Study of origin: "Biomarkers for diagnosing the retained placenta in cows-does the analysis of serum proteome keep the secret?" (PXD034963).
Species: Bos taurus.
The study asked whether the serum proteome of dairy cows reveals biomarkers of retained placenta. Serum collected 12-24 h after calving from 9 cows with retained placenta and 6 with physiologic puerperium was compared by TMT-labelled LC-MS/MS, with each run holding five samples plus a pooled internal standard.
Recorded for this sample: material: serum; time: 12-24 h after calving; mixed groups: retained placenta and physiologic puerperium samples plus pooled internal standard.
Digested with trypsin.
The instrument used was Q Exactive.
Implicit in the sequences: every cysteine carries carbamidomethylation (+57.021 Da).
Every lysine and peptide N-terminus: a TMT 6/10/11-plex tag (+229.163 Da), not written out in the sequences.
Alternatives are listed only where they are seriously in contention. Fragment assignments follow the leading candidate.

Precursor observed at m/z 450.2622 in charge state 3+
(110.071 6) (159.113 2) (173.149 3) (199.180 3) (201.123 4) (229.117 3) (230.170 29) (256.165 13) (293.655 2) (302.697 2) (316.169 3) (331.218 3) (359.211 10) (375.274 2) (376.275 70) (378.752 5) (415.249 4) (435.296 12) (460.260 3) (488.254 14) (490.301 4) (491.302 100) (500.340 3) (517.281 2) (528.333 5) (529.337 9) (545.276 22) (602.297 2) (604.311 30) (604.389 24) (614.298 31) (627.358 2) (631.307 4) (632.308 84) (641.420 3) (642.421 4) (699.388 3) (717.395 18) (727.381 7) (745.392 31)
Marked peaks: 201.12 = int(SL) | 229.12 = int(LD) | 230.17 = intact tag | 302.70 = y3²⁺ | 331.22 = a1 | 359.21 = b1 | 376.28 = y1 | 460.26 = a2 | 488.25 = b2 | 491.30 = y2 | 517.28 = a3 | 545.28 = b3 | 604.31 = a4 | 604.39 = y3 | 614.30 = b4-H2O | 632.31 = b4 | 717.40 = a5 | 727.38 = b5-H2O | 745.39 = b5
Proposed peptide: EEGSLLDK, confident
PTMs: only the fixed ones
Elemental formula: C53[13C]8H103N11[15N]2O20
Theoretical neutral mass: 1347.7651 Da
Mass error: -0.3 ppm
Protein match: Apolipoprotein C-III (APOC3, P19035)
Protein positions: 24-31
Neutral mass: 1347.765 Da
Cleavage: one end was not made by the enzyme
Residues the ladder does not order: none